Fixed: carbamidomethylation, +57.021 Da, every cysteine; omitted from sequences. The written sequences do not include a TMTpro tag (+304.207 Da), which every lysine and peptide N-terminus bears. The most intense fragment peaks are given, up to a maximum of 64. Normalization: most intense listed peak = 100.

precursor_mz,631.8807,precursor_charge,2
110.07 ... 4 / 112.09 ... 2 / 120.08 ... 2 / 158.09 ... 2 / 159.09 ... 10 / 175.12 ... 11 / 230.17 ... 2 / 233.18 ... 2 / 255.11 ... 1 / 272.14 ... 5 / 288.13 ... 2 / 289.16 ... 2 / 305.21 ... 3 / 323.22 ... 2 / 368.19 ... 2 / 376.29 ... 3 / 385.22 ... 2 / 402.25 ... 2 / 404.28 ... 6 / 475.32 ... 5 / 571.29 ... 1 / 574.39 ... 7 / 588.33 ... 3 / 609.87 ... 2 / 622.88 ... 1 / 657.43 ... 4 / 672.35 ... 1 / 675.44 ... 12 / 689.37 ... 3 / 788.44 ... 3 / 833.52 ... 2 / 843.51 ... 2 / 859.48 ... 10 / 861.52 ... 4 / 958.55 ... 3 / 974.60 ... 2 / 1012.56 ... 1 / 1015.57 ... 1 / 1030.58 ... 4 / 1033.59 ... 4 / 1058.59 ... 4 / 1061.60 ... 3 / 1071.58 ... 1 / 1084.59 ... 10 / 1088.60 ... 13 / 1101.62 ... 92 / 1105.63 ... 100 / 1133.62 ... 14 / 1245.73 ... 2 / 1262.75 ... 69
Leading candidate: VAVTWLNR - high
PTMs: only the fixed ones; Elemental formula: C52[13C]7H96N14[15N]2O14; Calculated monoisotopic mass: 1261.7467 Da; Error: +0.1 ppm; Bond coverage: 7 of 7; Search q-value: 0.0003; From protein: A-type potassium channel modulatory protein DPP6 (Dpp6, P46101); Species: Rattus norvegicus; Neutral mass: 1261.747 Da
Peak annotations: 1262.75 (precursor); 675.44 (b4); 175.12 (y1); 859.48 (y7); 159.09 (W immonium); 574.39 (b3); 404.28 (b1); 475.32 (b2); 272.14 (y2-NH3); 861.52 (b5); 657.43 (b4-H2O); 305.21 (tag ion); 689.37 (y5); 376.29 (a1); 588.33 (y4); 788.44 (y6); 843.51 (b5-H2O); 385.22 (y3-NH3); 833.52 (a5); 158.09 (y1-NH3); 112.09 (R-NH3 immonium); 289.16 (y2); 974.60 (b6); 402.25 (y3); 571.29 (y4-NH3); 622.88 (precursor-H2O 2+); 672.35 (y5-NH3)

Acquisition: Taxonomy: Rattus norvegicus. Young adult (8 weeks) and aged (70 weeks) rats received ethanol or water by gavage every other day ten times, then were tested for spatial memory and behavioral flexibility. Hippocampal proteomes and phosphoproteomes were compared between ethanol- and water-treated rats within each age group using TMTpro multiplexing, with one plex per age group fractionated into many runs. The sample: material: hippocampus; time: aged (70 weeks old at start); tmt mix: ethanol gavage and water gavage rats; fraction: 18. Digestion of the proteins employed trypsin. Acquired on Q Exactive HF.